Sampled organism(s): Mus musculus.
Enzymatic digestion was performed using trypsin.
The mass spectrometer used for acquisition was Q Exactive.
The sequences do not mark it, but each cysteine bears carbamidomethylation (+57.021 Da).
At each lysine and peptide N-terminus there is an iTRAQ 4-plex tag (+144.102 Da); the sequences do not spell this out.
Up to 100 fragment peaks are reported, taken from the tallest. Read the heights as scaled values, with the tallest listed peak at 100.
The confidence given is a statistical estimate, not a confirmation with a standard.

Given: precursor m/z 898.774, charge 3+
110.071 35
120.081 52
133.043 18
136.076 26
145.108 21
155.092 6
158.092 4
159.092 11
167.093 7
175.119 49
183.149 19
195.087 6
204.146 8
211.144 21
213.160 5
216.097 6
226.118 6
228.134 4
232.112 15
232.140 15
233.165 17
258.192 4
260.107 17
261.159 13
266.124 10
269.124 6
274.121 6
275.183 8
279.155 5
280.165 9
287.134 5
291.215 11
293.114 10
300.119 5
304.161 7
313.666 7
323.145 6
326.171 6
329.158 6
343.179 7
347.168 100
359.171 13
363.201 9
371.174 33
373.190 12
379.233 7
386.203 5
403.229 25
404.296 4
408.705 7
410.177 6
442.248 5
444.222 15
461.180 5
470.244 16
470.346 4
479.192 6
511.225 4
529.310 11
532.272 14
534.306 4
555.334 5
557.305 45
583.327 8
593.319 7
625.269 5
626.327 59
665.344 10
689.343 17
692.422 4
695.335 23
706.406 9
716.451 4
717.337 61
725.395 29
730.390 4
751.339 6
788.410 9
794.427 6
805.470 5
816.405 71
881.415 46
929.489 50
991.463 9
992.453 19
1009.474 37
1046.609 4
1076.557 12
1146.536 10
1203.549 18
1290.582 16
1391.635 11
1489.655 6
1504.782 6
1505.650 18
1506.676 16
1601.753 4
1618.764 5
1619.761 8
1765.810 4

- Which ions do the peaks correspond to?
  110.071 Imm-H; 120.081 Imm-F; 133.043 Imm-C(cam); 136.076 Imm-Y; 145.108 intact tag; 158.092 y1-NH3; 159.092 Imm-W; 167.093 internal-GH-CO; 175.119 y1; 183.149 internal-PL-CO; 195.087 internal-GH; 204.146 a1; 211.144 internal-PL; 213.160 internal-VL; 216.097 internal-NT; 228.134 internal-LN; 232.112 internal-CV-CO; 232.140 b1; 233.165 internal-LF-CO; 260.107 internal-CV; 261.159 internal-LF; 266.124 internal-HQ; 274.121 internal-LC; 287.134 y2-NH3; 293.114 internal-YE; 304.161 y2; 323.145 internal-GHQ; 326.171 internal-DPL; 329.158 b2-H2O; 347.168 b2; 371.174 internal-PLC; 373.190 internal-LCV; 386.203 y3-NH3; 403.229 y3; 410.177 internal-SGHQ; 444.222 b3; 461.180 internal-WYE-H2O; 470.244 internal-PLCV; 479.192 internal-WYE; 529.310 a4; 532.272 y4; 557.305 b4; 583.327 internal-PLCVL; 689.343 a5; 695.335 y5; 717.337 b5; 788.410 a6; 816.405 b6; 881.415 y6; 929.489 b7; 991.463 y7-H2O; 992.453 y7-NH3; 1009.474 y7; 1076.557 b8; 1146.536 y8; 1203.549 y9; 1290.582 y10; 1391.635 y11; 1618.764 y13; 1619.761 y13 M+1

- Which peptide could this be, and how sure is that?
  SDPLCVLFLNTSGHQWYEVER, 0.99

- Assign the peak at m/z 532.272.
  Assignment for m/z 532.272: y4, i.e. the last 4 residues (EVER), charge 1+.